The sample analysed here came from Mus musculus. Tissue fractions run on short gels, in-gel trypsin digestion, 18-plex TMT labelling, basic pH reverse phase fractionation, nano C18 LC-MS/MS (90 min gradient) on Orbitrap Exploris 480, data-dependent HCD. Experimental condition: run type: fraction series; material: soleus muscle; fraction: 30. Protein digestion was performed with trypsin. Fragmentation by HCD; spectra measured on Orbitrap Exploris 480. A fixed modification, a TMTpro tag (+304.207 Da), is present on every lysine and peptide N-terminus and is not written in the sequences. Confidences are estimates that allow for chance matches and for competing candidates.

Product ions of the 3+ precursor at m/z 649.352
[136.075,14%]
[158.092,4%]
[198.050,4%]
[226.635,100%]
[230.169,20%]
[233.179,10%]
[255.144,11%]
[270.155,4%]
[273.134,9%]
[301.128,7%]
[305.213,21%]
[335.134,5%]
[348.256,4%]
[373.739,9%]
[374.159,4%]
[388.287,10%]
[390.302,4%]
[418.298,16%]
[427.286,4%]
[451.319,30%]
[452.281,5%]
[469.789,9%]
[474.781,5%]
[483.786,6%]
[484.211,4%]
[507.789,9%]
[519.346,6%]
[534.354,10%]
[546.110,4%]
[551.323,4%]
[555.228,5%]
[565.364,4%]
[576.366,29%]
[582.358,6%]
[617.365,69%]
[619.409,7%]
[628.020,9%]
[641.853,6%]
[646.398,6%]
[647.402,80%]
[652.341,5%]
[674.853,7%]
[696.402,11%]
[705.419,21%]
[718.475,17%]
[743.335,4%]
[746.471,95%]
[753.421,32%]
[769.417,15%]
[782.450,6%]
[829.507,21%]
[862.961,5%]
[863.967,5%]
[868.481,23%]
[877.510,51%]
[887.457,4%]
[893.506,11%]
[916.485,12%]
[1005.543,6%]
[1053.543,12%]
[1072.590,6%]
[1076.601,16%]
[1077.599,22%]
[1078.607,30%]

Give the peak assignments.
{"y1 +K": 451.319, "y2 +M": 582.358, "y3 +N": 696.402, "y4 +G": 753.421, "y5 +Y": 916.485, "y6 +H": 1053.543, "b1 +L": 418.298, "b2 +T": 519.346, "b3 +G": 576.366, "b4 +A": 647.402, "b5 +V": 746.471, "b6 +M[Oxidation]": 893.506, "b6-CH4SO": 829.507, "a1": 390.302, "a4": 619.409, "a5": 718.475, "prec-CH4SO 3+": 628.020, "int YGN": 335.134, "imm(Y)": 136.075, "cleaved tag": 305.213}

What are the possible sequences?
LTGAVM[Oxidation]HYGNMK
Confidence in the match: very strong, 99%

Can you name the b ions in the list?
b1, b2, b3, b4, b5 and b6.

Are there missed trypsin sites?
There are none.